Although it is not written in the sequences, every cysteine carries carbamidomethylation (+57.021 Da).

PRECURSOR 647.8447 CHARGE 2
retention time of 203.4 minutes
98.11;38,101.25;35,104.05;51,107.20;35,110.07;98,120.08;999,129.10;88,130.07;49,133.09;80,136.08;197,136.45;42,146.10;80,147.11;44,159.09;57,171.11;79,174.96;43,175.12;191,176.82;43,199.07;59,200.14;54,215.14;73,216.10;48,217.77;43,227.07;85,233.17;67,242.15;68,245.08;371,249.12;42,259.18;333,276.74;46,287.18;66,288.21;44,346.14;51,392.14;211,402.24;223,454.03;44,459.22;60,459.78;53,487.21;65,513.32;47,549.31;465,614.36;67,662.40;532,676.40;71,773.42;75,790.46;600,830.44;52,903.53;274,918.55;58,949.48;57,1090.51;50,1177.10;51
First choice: EDFLQLFNLR, probability 99%
Elemental formula: C60H91N15O17
Monoisotopic mass: 1293.6717 Da
Mass error: +2.4 ppm
Protein's organism: Homo sapiens
Observed mass: 1293.675 Da
Ion assignments: 120.08 = imm(F) | 175.12 = y1 | 227.07 = b2-18 | 242.15 = internal LQ | 245.08 = b2 | 288.21 = y2 | 392.14 = b3 | 402.24 = y3 | 487.21 = b4-18 | 549.31 = y4 | 662.40 = y5 | 773.42 = y6-17 | 790.46 = y6 | 903.53 = y7

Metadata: Organism(s): Homo sapiens. Sample conditions: strain: LoVo. Protein cleavage by trypsin. Fragmentation: HCD.